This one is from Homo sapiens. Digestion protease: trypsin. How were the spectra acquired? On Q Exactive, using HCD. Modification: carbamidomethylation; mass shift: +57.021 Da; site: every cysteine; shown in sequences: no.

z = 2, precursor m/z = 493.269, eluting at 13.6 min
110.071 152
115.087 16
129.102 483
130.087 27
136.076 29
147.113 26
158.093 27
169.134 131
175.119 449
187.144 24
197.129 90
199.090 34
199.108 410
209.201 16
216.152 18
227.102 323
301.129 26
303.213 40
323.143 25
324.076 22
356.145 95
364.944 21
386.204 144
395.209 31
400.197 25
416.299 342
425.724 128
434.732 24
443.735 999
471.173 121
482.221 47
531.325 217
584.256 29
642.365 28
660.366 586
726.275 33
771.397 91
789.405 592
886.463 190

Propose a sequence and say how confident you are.
VPEEDLKR [secure, 99%]

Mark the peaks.
mz,ion
158.093,y1-NH3
169.134,a2
175.119,y1
197.129,b2
199.108,int(PE-CO)
227.102,int(PE)
303.213,y2
356.145,int(PEE)
386.204,y6-H2O 2+
395.209,y6 2+
416.299,y3
434.732,y7-H2O 2+
443.735,y7 2+
471.173,int(PEED)
531.325,y4
584.256,int(PEEDL)
660.366,y5
771.397,y6-H2O
789.405,y6
886.463,y7

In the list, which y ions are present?
y1, y2, y3, y4, y5, y6 and y7.

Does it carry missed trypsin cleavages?
1; cleavage was missed after K7.

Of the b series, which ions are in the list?
b2.

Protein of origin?
T-complex protein 1 subunit eta (CCT7, Q99832), residues 314 to 321.